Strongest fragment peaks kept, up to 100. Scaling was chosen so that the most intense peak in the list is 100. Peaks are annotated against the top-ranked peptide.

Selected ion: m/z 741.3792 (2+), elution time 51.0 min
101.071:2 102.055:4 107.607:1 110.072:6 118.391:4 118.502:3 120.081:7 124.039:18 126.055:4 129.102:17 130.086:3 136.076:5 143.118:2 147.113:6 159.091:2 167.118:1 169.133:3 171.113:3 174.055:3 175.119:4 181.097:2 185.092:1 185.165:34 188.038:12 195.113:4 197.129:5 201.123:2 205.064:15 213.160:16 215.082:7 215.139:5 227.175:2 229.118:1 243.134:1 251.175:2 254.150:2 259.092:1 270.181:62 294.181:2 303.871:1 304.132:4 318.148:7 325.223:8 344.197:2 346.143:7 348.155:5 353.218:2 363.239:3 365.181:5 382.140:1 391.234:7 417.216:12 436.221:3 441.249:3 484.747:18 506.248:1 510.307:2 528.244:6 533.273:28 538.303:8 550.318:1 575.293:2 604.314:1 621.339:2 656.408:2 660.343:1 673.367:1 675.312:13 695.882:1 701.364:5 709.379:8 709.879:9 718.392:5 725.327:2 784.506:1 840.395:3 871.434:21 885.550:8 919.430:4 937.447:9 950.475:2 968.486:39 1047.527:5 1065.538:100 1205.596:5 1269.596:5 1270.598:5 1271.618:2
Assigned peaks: 120.081 = imm F | 129.102 = y1-H2O | 130.086 = y1-NH3 | 136.076 = imm Y | 143.118 = int. IG-CO | 147.113 = y1 | 159.091 = imm W | 167.118 = int. PP-CO | 169.133 = int. PV-CO | 171.113 = int. IG | 185.165 = a2 | 195.113 = int. PP | 197.129 = int. PV | 205.064 = int. GM[Oxidation] | 213.160 = b2 | 270.181 = b3 | 294.181 = int. PPV | 318.148 = int. IGM[Oxidation] | 344.197 = int. PVF | 348.155 = y2-NH3 | 353.218 = b4-CH4SO | 365.181 = y2 | 382.140 = int. YW[Dioxidation] | 391.234 = int. PPPV | 417.216 = b4 | 436.221 = y6²⁺ | 441.249 = int. PPVF | 484.747 = y7²⁺ | 528.244 = y3 | 533.273 = y8²⁺ | 538.303 = int. PPPVF | 604.314 = int. PPVFY | 675.312 = y4 | 701.364 = int. PPPVFY | 709.379 = p-CH4SO²⁺ | 709.879 = p-CH4SO²⁺ 13C | 725.327 = int. PVFYW[Dioxidation] | 871.434 = y6 | 968.486 = y7 | 1065.538 = y8 | 1205.596 = y10-CH4SO | 1269.596 = y10 | 1270.598 = y10 13C
Proposed peptides:
#1 VIGM[Oxidation]PPPVFYW[Dioxidation]K, 90%
Modified residues: oxidation on M4 and dioxidation on W11
Formula: C73H104N14O17S
Calculated monoisotopic mass: 1480.7425 Da
Bond coverage: 9 of 11
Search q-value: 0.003
Species: Homo sapiens
Observed mass: 1480.744 Da

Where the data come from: In terms of species, the sample is from Homo sapiens. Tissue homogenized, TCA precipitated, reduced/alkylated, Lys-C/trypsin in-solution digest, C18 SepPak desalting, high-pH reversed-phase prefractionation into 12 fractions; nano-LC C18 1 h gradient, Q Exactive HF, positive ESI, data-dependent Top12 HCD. The sample: material: right atrium biopsy; clinical group: mitral valve regurgitation; fraction: 7. The digestion used trypsin. Fragmentation technique: HCD.